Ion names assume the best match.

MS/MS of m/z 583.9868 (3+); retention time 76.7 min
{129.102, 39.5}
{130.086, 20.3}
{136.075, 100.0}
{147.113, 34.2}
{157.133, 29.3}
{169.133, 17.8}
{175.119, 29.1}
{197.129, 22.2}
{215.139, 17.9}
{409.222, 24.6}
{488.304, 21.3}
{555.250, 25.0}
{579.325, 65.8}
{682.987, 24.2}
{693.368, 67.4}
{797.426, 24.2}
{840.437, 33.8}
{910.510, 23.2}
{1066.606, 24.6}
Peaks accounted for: 175.12: y1; 409.22: y3; 579.33: y5; 693.37: y6; 840.44: y7; 1066.61: y9; 797.43: b7; 910.51: b8; 136.08: Y immonium
Sequence: LYAQHALIFNGLFSR (99%)
Modified residues: none
Elemental formula: C83H124N22O20
Precursor mass error: +1.3 ppm
Matched intensity: 61%
Bonds covered: 7 of 14
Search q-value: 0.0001
Source protein: Glypican-2 (GPC2, Q8N158)
Species: Homo sapiens

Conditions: Species in the dataset: Homo sapiens and Mus musculus. Sample conditions: material: fetal cortex; time: third trimester; extract: postsynaptic density fraction. Protease used: trypsin. Tandem mass spectra were obtained on Q Exactive by means of HCD fragmentation.